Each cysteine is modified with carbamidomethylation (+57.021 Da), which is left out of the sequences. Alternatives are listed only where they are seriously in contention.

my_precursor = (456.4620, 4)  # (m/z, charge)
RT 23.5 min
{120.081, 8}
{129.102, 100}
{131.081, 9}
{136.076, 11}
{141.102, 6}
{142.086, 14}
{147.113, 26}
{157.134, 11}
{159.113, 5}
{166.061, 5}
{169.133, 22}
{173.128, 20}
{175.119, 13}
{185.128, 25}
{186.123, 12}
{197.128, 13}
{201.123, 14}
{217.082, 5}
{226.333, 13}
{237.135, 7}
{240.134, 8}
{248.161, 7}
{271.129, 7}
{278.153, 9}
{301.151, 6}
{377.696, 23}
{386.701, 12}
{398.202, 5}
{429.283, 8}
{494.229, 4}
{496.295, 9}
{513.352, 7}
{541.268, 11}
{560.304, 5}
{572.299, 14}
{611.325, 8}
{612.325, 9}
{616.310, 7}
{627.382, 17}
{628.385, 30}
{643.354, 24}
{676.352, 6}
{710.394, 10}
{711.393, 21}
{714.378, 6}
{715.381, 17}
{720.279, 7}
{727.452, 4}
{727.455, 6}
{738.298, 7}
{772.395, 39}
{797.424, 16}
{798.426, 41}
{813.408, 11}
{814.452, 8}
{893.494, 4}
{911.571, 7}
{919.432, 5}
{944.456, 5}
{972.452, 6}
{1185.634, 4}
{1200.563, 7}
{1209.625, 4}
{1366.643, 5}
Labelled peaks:
| m/z | ion |
|---|---|
| 147.113 | y(1) +K |
| 278.153 | y(2) +M |
| 494.229 | y(4) +SE |
| 738.298 | y(6) +DE |
| 186.123 | b(2) +GK |
| 301.151 | b(3) +D |
| 972.452 | b(8) |
| 1200.563 | b(10) +ID |
| 129.102 | y(1)-H2O |
| 720.279 | y(6)-H2O |
| 944.456 | a(8) |
| 136.076 | imm Y |
Candidates: {"GKDEKYNHIDESEMK": 0.90}
Modifications: none | Chemical formula: C76H119N21O29S | Calculated mass: 1821.8203 Da | Intensity explained: 24% | Bond coverage: 8 of 14 | Protein match: Heat shock protein 105 kDa (Hsph1, Q66HA8) | Measured neutral mass: 1821.819 Da

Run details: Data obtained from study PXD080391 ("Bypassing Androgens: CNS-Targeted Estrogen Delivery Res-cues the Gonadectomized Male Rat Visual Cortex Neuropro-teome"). Organism(s): Rattus norvegicus. Sample conditions: strain: Brown Norway; material: visual cortex; treatment: orchiectomy. The proteins were cleaved with trypsin. Recorded on Orbitrap Exploris 480.